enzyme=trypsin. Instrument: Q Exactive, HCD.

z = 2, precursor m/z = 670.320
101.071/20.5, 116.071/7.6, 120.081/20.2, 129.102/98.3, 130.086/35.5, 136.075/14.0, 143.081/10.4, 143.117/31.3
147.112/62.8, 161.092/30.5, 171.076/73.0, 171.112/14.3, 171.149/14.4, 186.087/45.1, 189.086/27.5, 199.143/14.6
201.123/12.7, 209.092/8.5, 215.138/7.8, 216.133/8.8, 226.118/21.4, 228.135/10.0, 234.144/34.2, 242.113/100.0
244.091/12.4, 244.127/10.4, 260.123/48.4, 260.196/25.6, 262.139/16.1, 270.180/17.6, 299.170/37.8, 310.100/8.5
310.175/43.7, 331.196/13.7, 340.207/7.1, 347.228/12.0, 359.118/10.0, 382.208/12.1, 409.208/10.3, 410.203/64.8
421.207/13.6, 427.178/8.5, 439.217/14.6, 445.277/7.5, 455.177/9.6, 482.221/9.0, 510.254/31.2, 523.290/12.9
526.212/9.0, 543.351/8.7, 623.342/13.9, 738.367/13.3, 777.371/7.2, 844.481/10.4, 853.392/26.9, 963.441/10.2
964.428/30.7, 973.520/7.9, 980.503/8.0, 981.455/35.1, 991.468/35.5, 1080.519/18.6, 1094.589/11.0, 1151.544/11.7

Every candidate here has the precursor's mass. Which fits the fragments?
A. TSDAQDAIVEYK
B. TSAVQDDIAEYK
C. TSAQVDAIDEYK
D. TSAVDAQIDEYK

Answer: B (TSAVQDDIAEYK). How many b and y ions match? 5 for A, 12 for B, 9 for C and 8 for D.

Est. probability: 0.99
What each peak is: y1 at 147.112 | y2 at 310.175 | y3 at 439.217 | y4 at 510.254 | y5 at 623.342 | y6 at 738.367 | y7 at 853.392 | y8 at 981.455 | y9 at 1080.519 | y10 at 1151.544 | b2 at 189.086 | b3 at 260.123 | y1-H2O at 129.102 | y1-NH3 at 130.086 | y3-H2O at 421.207 | y8-H2O at 963.441 | y8-NH3 at 964.428 | y8-H2O^2 at 482.221 | b2-H2O at 171.076 | b3-H2O at 242.113 | a2 at 161.092 | int AV-CO at 143.117 | int AV at 171.112 | int VQ at 228.135 | int QD at 244.091 | int AVQ at 299.170 | int QDD at 359.118 | immonium Q at 101.071 | immonium Y at 136.075